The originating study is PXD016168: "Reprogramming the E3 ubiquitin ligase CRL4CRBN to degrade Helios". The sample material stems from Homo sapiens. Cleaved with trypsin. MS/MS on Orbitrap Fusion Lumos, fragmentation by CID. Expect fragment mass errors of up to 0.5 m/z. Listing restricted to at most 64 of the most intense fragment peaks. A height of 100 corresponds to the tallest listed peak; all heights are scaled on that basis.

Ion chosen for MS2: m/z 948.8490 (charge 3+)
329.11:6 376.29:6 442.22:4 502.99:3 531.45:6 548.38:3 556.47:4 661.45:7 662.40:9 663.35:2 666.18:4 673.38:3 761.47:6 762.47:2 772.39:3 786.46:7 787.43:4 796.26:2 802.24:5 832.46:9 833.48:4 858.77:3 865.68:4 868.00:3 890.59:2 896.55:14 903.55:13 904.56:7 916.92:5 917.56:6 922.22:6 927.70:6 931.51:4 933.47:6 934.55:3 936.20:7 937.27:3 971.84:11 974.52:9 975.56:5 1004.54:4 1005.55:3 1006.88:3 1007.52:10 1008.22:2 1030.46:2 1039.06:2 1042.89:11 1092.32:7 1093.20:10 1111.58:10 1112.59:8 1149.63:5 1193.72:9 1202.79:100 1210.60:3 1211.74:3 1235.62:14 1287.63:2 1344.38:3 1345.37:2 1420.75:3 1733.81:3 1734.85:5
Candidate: (tmt)-SENLLFAGSSLASQVHAAAVNGDK(tmt)
Assignment confidence: 99%
Molecular formula: C118[13C]8H204N32[15N]2O40 | Calculated monoisotopic mass: 2843.5183 Da | Precursor error: +2.4 ppm | Explained intensity: 47% | Backbone bonds with an ion: 14 of 23 | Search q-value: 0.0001 | Protein match: Inversin (INVS, Q9Y283) | Species: Homo sapiens | Order not shown by the fragments: S1-L4, G8-S10, L11-Q14, G22-D23
Annotated peaks: {"376.29": "y1", "548.38": "y3", "556.47": "y9²⁺", "662.40": "y4", "663.35": "y4 13C", "673.38": "b4", "761.47": "y5", "762.47": "y5 13C", "786.46": "b5", "787.43": "b5 13C", "832.46": "y6", "833.48": "y6 13C", "903.55": "y7", "904.56": "y7 13C", "933.47": "b6", "934.55": "b6 13C", "936.20": "b16²⁺", "971.84": "b17²⁺", "974.52": "y8", "975.56": "y8 13C", "1004.54": "b7", "1005.55": "b7 13C", "1007.52": "b18²⁺", "1042.89": "b19²⁺", "1092.32": "b20²⁺", "1111.58": "y9", "1112.59": "y9 13C", "1193.72": "y10-NH3", "1210.60": "y10", "1211.74": "y10 13C", "1235.62": "b10", "1733.81": "b15"}